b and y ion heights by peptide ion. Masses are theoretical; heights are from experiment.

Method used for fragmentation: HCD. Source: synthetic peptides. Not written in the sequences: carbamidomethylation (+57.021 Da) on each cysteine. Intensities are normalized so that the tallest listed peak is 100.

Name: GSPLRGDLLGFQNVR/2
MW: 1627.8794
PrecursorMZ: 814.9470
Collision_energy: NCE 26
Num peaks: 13
175.119 27 y1
274.187 3 y2
511.299 22 b5
683.347 100 b7
720.379 17 y6
727.891 4 b14^2+
742.920 10 y13^2+
786.436 11 y14^2+
833.463 11 y7
909.515 9 b9
946.547 90 y8
1113.605 11 b11
1454.775 12 b14

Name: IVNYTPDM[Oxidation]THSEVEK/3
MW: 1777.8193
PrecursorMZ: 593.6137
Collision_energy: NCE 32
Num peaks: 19
147.113 20 y1
213.160 37 b2
276.155 12 y2
327.203 14 b3
375.224 3 y3
546.237 10 y9^2+
591.298 14 y5
594.764 100 y10^2+
594.771 100 b10^2+
645.288 38 y11^2+
726.819 5 y12^2+
728.357 10 y6
783.841 5 y13^2+
829.405 9 y7
976.440 9 y8
1091.467 10 y9
1188.520 73 y10
1188.535 73 b10
1289.568 13 y11

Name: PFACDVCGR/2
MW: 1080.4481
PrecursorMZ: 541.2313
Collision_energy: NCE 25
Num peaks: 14
175.119 3 y1
245.128 38 b2
316.166 19 b3
383.652 3 y6^2+
392.171 5 y3
476.196 2 b4
491.239 14 y4
492.705 12 y8^2+
591.223 8 b5
606.266 12 y5
690.292 3 b6
766.297 34 y6
837.334 100 y7
984.403 40 y8

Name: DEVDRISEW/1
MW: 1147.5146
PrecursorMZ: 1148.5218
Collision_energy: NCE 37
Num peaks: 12
205.097 9 y1
245.077 100 b2
344.145 27 b3
459.172 9 b4
615.273 36 b5
690.357 52 y5
728.357 5 b6
805.384 2 y6
815.389 6 b7
904.452 14 y7
944.432 14 b8
1033.495 38 y8

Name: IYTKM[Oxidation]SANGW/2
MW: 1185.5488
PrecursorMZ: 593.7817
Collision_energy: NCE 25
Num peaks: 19
205.097 29 y1
262.119 41 y2
277.155 51 b2
376.162 7 y3
378.202 7 b3
447.199 3 y4
455.708 2 y8^2+
491.737 7 b9^2+
534.231 2 y5
537.240 21 y9^2+
653.333 4 b5
681.266 4 y6
740.365 5 b6
809.361 14 y7
811.402 14 b7
910.409 100 y8
925.445 25 b8
982.466 21 b9
1073.472 31 y9

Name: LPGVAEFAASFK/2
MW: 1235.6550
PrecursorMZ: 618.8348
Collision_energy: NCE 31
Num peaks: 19
147.113 14 y1
211.144 45 b2
268.166 50 b3
294.181 8 y2
367.234 20 b4
381.213 11 y3
438.271 6 b5
452.250 11 y4
523.287 8 y5
562.293 7 y11^2+
567.314 4 b6
670.356 15 y6
714.382 4 b7
785.419 4 b8
799.398 20 y7
856.456 8 b9
870.436 59 y8
969.504 15 y9
1026.526 100 y10